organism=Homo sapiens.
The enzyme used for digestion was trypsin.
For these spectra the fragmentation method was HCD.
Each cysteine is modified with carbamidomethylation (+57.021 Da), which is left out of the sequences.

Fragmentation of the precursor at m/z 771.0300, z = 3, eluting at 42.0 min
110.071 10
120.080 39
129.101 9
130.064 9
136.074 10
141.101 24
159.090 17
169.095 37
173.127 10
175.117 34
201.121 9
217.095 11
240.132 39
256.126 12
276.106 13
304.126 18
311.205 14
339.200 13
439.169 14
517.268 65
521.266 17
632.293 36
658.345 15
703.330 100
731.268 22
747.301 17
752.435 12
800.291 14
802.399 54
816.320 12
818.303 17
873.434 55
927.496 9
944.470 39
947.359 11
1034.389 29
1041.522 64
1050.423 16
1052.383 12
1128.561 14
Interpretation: [+42.0106]-HNYYESFSLSPAAVADNVER - 0.90
Calculated monoisotopic mass: 2310.0553 Da
Intensity explained: 77%
Protein: Bifunctional arginine demethylase and lysyl-hydroxylase JMJD6 (JMJD6, Q6NYC1)
Position in protein: 29-48
Order taken from the database: H1-L9, N17-E19
Identified fragments: 175.117 [y(1)]; 517.268 [y(4)]; 632.293 [y(5)]; 703.330 [y(6)]; 802.399 [y(7)]; 873.434 [y(8)]; 944.470 [y(9)]; 1041.522 [y(10)]; 521.266 [y(10) 2+]; 1128.561 [y(11)]; 276.106 [b(2)-H2O]; 439.169 [b(3)-H2O]; 731.268 [b(5)-H2O]; 818.303 [b(6)-H2O]; 141.101 [int. PA-CO]; 169.095 [int. PA]; 173.127 [int. SL-CO]; 201.121 [int. SL]; 240.132 [int. PAA]; 256.126 [int. SPA]; 339.200 [int. PAAV]; 110.071 [imm(H)]; 120.080 [imm(F)]; 136.074 [imm(Y)]